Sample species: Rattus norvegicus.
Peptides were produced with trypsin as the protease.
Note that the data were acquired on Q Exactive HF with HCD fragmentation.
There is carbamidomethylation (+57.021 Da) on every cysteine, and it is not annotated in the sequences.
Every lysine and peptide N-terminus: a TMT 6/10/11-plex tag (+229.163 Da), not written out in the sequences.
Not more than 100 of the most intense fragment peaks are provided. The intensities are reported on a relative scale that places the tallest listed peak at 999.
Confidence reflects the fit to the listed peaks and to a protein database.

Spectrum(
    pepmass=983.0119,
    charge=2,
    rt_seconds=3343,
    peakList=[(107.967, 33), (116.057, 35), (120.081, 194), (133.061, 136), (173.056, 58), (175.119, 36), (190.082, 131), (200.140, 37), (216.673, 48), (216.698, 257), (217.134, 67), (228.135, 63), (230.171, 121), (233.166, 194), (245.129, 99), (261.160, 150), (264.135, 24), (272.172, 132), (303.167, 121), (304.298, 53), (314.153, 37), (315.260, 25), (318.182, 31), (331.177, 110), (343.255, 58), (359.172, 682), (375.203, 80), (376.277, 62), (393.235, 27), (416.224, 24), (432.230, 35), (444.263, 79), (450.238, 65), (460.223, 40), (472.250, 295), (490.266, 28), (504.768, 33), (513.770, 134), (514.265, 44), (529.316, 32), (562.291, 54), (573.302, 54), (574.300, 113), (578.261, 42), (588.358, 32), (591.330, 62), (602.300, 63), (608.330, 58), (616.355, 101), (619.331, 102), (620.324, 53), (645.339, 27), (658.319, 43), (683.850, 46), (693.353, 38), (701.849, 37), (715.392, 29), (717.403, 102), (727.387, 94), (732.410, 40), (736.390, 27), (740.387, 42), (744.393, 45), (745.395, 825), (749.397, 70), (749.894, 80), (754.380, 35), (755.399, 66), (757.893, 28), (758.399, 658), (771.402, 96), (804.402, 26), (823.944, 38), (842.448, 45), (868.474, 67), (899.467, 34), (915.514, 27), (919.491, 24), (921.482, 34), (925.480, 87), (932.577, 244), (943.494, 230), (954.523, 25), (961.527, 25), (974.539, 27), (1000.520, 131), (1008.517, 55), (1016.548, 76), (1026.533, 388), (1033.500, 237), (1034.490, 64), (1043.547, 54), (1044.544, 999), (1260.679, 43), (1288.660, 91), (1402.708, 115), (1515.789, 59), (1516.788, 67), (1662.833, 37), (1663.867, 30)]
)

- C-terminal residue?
  Asparagine (N)

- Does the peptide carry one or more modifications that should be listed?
  No.

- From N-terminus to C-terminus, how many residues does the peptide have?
  16 residues long.

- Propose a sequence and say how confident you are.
  IEGSEPTTPFNLFIGN (prob. 99%)

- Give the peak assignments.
  133.061 [y1]; 190.082 [y2]; 303.167 [y3]; 450.238 [y4]; 921.482 [y8]; 343.255 [b1]; 529.316 [b3]; 616.355 [b4]; 745.395 [b5]; 842.448 [b6]; 943.494 [b7]; 1044.544 [b8]; 1288.660 [b10]; 1402.708 [b11]; 1515.789 [b12]; 173.056 [y2-NH3]; 727.387 [b5-H2O]; 925.480 [b7-H2O]; 1026.533 [b8-H2O]; 315.260 [a1]; 588.358 [a4]; 717.403 [a5]; 1016.548 [a8]; 318.182 [int. FIG]; 359.172 [int. PFN]; 375.203 [int. FNL]; 460.223 [int. TPFN]; 658.319 [int. PTTPFN]; 732.410 [int. PFNLFI]; 120.081 [imm. F]; 230.171 [whole tag]; 1516.788 [b12 M+1]

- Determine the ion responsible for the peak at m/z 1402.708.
  At m/z 1402.708: b11, corresponding to the first 11 residues (IEGSEPTTPFN), charge 1+.